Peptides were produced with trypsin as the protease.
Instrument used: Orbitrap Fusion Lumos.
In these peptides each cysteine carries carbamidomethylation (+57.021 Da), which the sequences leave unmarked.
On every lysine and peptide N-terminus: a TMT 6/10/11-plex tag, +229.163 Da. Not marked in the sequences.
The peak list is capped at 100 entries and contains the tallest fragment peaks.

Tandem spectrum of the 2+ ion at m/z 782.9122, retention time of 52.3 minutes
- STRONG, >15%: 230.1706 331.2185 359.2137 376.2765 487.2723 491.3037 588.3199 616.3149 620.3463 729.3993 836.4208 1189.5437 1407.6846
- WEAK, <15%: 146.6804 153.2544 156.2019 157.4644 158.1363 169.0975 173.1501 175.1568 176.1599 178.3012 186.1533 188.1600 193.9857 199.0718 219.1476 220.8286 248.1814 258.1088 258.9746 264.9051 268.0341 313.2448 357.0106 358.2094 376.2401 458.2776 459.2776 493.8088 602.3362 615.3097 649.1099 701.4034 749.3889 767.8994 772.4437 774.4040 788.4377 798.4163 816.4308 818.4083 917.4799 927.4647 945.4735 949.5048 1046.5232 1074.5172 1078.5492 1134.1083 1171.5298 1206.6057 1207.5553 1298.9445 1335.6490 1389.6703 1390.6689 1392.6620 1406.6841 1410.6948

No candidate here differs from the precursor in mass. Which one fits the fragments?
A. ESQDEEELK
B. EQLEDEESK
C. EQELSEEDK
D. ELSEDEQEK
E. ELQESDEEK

Candidate C. Compare the matched b and y ions: 4 for A, 8 for B, 16 for C, 4 for D and 8 for E.

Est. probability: 99%
Fragment annotation:
ion	m/z
tag ion	230.17
QE internal	258.11
a1	331.22
b1	359.21
y1	376.28
a2	459.28
b2	487.27
y2	491.30
a3	588.32
y3-H2O	602.34
b3	616.31
y3	620.35
a4	701.40
b4	729.40
y4	749.39
precursor-NH3++	774.40
a5	788.44
b5-H2O	798.42
b5	816.43
y5-H2O	818.41
y5	836.42
a6	917.48
b6-H2O	927.46
b6	945.47
y6	949.50
a7	1046.52
b7	1074.52
y7	1078.55
b8-H2O	1171.53
b8	1189.54
y8	1206.61